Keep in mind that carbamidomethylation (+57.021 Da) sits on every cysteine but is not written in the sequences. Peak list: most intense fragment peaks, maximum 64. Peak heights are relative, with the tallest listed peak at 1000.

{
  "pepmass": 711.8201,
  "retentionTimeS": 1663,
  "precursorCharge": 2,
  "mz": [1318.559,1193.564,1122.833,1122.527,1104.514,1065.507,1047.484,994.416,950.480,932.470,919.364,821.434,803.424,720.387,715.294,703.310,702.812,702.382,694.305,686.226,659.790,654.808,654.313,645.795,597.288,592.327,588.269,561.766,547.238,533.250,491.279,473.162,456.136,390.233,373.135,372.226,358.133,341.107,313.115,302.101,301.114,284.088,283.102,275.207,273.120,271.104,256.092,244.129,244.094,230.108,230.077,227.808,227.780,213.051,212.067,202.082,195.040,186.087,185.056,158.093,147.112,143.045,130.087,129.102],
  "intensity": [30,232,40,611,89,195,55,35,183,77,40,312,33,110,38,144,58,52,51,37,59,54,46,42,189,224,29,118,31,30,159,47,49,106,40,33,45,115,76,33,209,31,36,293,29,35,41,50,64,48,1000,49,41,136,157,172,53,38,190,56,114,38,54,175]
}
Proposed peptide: DNAGDETQTTDKK
Confidence: very high, 99%
Modified residues: none | Calculated mass: 1421.6270 Da | Backbone bonds with an ion: 12 of 12 | Protein: Podoplanin (Pdpn, Q62011) | Position in protein: 121-133 | Order taken from the database: none
Labelled peaks: b2 (230.077), y10 (1122.527), y7 (821.434), y2 (275.207), y11 (1193.564), y5 (592.327), b3 (301.114), y9 (1065.507), y11^2 (597.288), y8 (950.480), y1-H2O (129.102), a2 (202.082), y4 (491.279), b2-H2O (212.067), precursor-NH3^2 (703.310), b2-NH3 (213.051), y10^2 (561.766), b4-NH3 (341.107), y1 (147.112), y6 (720.387), y3 (390.233), y10-H2O (1104.514), y8-H2O (932.470), internal AGD (244.094), precursor-H2O^2 (702.812), internal NA-CO (158.093), y9-H2O (1047.484), y1-NH3 (130.087), y12^2 isotope (654.808), y6-H2O (702.382), internal DK (244.129), b5-NH3 (456.136), b5 (473.162), y12^2 (654.313), b4 (358.133), y12-NH3^2 (645.795), internal AGDE (373.135), internal NA (186.087), b7-NH3 (686.226), b3-H2O (283.102), y3-H2O (372.226), y7-H2O (803.424), b3-NH3 (284.088), y9^2 (533.250), a3 (273.120)

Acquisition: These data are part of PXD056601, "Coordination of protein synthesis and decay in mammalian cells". The material is from Mus musculus. Digested with trypsin. Setup: Orbitrap Exploris 480, HCD.